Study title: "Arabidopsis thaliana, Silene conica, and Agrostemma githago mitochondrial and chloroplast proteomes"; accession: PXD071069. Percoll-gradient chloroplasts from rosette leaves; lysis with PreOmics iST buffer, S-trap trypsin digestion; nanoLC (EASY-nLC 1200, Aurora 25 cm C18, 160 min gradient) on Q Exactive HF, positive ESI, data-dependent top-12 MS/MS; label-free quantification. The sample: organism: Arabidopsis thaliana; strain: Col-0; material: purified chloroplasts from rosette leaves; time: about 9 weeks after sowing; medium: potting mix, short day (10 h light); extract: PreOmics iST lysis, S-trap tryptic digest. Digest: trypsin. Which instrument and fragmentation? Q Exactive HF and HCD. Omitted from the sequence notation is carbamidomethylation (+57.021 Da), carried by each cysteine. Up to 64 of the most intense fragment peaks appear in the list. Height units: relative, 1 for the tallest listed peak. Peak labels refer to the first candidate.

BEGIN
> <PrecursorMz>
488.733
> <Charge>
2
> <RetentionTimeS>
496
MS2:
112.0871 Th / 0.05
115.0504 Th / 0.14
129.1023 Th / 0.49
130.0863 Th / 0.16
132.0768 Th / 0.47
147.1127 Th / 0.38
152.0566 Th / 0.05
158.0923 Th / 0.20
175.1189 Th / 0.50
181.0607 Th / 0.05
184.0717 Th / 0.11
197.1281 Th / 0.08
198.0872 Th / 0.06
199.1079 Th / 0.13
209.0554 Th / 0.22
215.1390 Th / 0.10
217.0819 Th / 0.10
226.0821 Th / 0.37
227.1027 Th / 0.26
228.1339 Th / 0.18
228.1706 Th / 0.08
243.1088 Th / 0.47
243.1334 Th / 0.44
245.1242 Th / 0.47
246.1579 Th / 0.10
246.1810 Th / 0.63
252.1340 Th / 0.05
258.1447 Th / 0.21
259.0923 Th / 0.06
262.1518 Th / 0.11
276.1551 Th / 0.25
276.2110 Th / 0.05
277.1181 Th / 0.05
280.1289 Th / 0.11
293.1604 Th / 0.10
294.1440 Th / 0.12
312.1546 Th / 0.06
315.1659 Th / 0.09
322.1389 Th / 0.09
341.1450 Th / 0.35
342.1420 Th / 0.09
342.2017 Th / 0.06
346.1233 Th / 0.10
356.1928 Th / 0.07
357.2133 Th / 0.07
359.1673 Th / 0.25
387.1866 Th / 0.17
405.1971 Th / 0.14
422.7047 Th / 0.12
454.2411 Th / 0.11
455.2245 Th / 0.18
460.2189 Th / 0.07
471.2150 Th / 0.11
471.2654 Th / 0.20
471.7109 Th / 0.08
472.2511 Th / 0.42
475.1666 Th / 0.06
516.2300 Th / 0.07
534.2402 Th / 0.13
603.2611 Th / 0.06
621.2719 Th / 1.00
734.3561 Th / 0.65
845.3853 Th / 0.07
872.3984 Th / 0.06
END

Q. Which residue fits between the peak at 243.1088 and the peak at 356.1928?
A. The gap amounts to 113.0840; the matching residue is leucine or isoleucine (L/I) at residue mass 113.0841.

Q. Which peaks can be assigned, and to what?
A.
y1 +K 147.1127
y2 +E 276.1551
y3 +E 405.1971
y4 +E 534.2402
y5 +S 621.2719
y6 +I 734.3561
b2 +NQ 243.1088
b3 +I 356.1928
y1-H2O 129.1023
y1-NH3 130.0863
y2-H2O 258.1447
y3-H2O 387.1866
y4-H2O 516.2300
y5-H2O 603.2611
y6-NH3++ 359.1673
y7-NH3 845.3853
y7-H2O++ 422.7047
b2-NH3 226.0821
internal SEE 346.1233
internal SEEE 475.1666

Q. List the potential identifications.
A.
1. NQISEEEK | 0.99

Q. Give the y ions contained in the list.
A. y1, y2, y3, y4, y5 and y6.